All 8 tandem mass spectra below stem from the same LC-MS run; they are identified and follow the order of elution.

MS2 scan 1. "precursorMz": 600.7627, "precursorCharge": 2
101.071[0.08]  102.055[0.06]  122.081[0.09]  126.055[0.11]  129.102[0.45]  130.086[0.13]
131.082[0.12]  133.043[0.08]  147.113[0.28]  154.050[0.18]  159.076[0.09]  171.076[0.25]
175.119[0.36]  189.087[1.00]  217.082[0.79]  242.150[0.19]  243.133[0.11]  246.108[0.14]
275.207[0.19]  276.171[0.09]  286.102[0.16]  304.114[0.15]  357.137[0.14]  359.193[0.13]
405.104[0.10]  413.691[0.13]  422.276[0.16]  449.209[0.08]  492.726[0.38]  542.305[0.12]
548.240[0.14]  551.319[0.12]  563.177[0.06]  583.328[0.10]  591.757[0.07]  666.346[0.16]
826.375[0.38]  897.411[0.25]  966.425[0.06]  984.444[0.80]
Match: SESAC[Carbamidomethyl]DEFKK, probability 99%
Residues the ladder does not order: S1-E2
Annotated peaks:
147.113,y1
275.207,y2
422.276,y3
551.319,y4
666.346,y5
826.375,y6
413.691,y6(2+)
897.411,y7
449.209,y7(2+)
984.444,y8
492.726,y8(2+)
217.082,b2
304.114,b3
129.102,y1-H2O
130.086,y1-NH3
966.425,y8-H2O
548.240,y9-H2O(2+)
286.102,b3-H2O
357.137,b4-H2O
189.087,a2
591.757,parent-H2O(2+)
131.082,internal SA-CO
159.076,internal SA
276.171,internal FK
405.104,internal C[Carbamidomethyl]DE
102.055,E immonium
133.043,C(cam) immonium

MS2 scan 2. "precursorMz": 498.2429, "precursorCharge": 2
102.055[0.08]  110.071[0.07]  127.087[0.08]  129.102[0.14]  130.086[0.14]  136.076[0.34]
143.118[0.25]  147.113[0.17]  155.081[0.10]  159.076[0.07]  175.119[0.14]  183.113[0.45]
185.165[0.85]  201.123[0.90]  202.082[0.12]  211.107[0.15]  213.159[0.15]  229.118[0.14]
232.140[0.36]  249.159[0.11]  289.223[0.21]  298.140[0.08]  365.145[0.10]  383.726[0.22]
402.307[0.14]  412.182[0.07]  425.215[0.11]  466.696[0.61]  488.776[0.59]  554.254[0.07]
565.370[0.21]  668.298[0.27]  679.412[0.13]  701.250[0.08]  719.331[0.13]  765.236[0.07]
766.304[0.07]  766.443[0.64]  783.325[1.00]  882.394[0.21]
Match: LVDNEYSR, probability 99%
Residues the ladder does not order: Y6-S7
Annotated peaks:
175.119,y1
425.215,y3
554.254,y4
668.298,y5
783.325,y6
882.394,y7
213.159,b2
766.304,y6-NH3
185.165,a2
102.055,E immonium
136.076,Y immonium

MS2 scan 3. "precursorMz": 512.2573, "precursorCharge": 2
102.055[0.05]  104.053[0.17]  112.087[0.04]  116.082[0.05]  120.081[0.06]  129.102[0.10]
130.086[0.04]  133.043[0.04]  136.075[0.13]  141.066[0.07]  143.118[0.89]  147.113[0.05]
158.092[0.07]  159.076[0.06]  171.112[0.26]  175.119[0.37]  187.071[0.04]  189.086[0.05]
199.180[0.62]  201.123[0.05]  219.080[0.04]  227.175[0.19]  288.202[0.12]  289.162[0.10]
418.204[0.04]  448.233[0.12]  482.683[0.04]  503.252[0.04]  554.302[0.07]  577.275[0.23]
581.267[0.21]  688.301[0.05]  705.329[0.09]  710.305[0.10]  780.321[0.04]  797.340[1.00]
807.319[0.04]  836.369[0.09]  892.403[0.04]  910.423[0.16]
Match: LLSEYENR, probability 99%
Residues the ladder does not order: none
Annotated peaks:
175.119,y1
289.162,y2
418.204,y3
581.267,y4
710.305,y5
797.340,y6
910.423,y7
227.175,b2
158.092,y1-NH3
780.321,y6-NH3
199.180,a2
503.252,parent-H2O(2+)
201.123,internal LS
102.055,E immonium
112.087,R-NH3 immonium
136.075,Y immonium

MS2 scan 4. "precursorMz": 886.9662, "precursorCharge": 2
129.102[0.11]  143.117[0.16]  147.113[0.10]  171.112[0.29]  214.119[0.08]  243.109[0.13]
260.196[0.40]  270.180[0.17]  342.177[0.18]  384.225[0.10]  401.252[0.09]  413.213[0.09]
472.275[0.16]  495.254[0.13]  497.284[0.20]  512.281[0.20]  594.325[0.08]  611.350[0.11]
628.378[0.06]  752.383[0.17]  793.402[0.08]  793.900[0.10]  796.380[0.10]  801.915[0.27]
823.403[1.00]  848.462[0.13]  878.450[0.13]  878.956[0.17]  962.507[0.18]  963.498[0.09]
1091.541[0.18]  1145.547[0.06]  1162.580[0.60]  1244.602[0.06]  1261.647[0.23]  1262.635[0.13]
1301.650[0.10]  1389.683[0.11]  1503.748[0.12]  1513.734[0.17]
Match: AVVNQVAENGYRPDLK, probability 99%
Residues the ladder does not order: A1-V2, G10-Y11, P13-D14
Annotated peaks:
147.113,y1
260.196,y2
472.275,y4
628.378,y5
848.462,y7
962.507,y8
1091.541,y9
1162.580,y10
1261.647,y11
1503.748,y13
752.383,y13(2+)
801.915,y14(2+)
171.112,b2
270.180,b3
384.225,b4
512.281,b5
611.350,b6
1145.547,b11
1301.650,b12
1513.734,b14
129.102,y1-H2O
793.402,y14-NH3(2+)
495.254,b5-NH3
594.325,b6-NH3
143.117,a2
878.450,parent-NH3(2+)
214.119,internal VN
243.109,internal NQ
342.177,internal VNQ
413.213,internal NQVA
793.900,y14-NH3(2+) iso1
878.956,parent-NH3(2+) iso1

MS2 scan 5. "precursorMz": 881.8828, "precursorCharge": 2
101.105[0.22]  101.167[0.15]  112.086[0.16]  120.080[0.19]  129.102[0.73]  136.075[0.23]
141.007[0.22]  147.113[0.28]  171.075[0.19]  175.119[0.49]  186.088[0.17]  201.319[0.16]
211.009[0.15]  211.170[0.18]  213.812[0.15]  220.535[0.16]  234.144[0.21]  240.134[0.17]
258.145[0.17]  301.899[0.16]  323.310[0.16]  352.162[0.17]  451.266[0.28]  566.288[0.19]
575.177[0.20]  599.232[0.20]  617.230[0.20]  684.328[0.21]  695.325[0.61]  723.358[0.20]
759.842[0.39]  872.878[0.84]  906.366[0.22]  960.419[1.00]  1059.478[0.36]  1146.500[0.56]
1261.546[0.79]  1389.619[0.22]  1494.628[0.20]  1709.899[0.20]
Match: EDEKDSVSC[Carbamidomethyl]FDYLR, probability 99%
Residues the ladder does not order: E1-D2, S8-F10, Y12-L13
Annotated peaks:
175.119,y1
451.266,y3
566.288,y4
960.419,y7
1059.478,y8
1146.500,y9
1261.546,y10
1389.619,y11
695.325,y11(2+)
759.842,y12(2+)
617.230,b5
599.232,b10(2+)
872.878,parent-H2O(2+)
240.134,internal EK-H2O
258.145,internal EK
112.086,R-NH3 immonium
120.080,F immonium
136.075,Y immonium

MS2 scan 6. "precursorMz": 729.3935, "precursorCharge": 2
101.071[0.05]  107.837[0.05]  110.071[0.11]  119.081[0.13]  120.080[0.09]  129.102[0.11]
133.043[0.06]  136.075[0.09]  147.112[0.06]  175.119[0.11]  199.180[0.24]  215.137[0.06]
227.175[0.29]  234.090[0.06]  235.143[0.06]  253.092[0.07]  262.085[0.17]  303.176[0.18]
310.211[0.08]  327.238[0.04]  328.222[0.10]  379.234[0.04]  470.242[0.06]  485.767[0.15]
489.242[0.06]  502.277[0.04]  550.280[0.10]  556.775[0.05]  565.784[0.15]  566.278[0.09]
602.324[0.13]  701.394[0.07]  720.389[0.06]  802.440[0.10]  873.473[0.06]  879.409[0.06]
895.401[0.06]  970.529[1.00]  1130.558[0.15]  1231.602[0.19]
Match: LLTC[Carbamidomethyl]PATVLADGAR, probability 99%
Residues the ladder does not order: A10-D11, G12-A13
Annotated peaks:
175.119,y1
303.176,y3
489.242,y5
602.324,y6
701.394,y7
802.440,y8
873.473,y9
970.529,y10
485.767,y10(2+)
1130.558,y11
565.784,y11(2+)
1231.602,y12
227.175,b2
328.222,b3
556.775,y11-H2O(2+)
310.211,b3-H2O
470.242,b4-H2O
199.180,a2
720.389,parent-H2O(2+)
215.137,internal LT
234.090,internal TC[Carbamidomethyl]-CO
262.085,internal TC[Carbamidomethyl]
133.043,C(cam) immonium

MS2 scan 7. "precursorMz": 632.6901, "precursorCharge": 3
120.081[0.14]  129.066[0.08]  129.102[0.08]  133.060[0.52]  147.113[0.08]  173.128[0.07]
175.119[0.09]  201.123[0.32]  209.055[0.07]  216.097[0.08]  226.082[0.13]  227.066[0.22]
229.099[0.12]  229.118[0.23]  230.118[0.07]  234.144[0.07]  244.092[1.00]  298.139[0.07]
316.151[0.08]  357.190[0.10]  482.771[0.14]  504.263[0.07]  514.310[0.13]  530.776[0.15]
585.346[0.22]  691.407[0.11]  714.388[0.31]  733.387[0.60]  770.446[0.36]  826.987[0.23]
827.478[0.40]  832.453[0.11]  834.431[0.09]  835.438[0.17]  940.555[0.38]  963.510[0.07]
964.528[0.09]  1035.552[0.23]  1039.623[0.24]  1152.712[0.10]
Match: DQLGTTQLVLIEAPNKR, probability 99%
Residues the ladder does not order: D1-Q2, G4-T5, T6-Q7, P14-K16
Annotated peaks:
175.119,y1
514.310,y4
585.346,y5
714.388,y6
827.478,y7
940.555,y8
1039.623,y9
1152.712,y10
691.407,y12(2+)
770.446,y14(2+)
826.987,y15(2+)
244.092,b2
226.082,b2-H2O
227.066,b2-NH3
216.097,a2
298.139,internal EAP

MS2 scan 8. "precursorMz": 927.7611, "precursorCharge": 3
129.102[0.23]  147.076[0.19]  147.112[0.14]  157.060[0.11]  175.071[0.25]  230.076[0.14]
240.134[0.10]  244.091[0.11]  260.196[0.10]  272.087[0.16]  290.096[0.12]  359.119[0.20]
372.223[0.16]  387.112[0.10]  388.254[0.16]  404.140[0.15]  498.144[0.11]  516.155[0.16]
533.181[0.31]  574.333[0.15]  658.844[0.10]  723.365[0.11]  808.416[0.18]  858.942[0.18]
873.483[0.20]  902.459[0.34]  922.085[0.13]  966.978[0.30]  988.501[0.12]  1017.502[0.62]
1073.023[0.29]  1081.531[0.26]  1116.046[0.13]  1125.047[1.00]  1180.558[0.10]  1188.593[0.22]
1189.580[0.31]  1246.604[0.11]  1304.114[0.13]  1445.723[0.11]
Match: SSDNESQTESTGIEKAEDEGLWGALK, probability 99%
Residues the ladder does not order: G12-I13, A16-E17, E19-L21, G23-A24
Annotated peaks:
147.112,y1
260.196,y2
388.254,y4
574.333,y5
873.483,y8
988.501,y9
1188.593,y11
658.844,y12(2+)
1445.723,y13
723.365,y13(2+)
808.416,y15(2+)
858.942,y16(2+)
902.459,y17(2+)
966.978,y18(2+)
1017.502,y19(2+)
1081.531,y20(2+)
1125.047,y21(2+)
1304.114,y24(2+)
175.071,b2
290.096,b3
404.140,b4
533.181,b5
129.102,y1-H2O
1073.023,y20-NH3(2+)
1116.046,y21-H2O(2+)
1180.558,y22-H2O(2+)
157.060,b2-H2O
272.087,b3-H2O
387.112,b4-NH3
516.155,b5-NH3
147.076,a2
922.085,parent-NH3(3+)
230.076,internal DN
244.091,internal NE
359.119,internal DNE

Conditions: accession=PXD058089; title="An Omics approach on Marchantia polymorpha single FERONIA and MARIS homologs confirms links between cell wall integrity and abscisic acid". In terms of species, the sample is from Marchantia polymorpha. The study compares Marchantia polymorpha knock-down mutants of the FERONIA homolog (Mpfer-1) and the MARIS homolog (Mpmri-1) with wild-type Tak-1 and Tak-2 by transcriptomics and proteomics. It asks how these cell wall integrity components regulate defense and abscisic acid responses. Experimental condition: run type: fraction series; material: thallus with rhizoids; pooled conditions: Tak-1, Tak-2, Mpfer-1, Mpmri-1; extract: strong cation exchange fractionation; fraction: SCX fraction 6. Peptides were produced with trypsin as the protease. The peptide ions were fragmented by HCD; the mass spectrometer was Q Exactive Plus.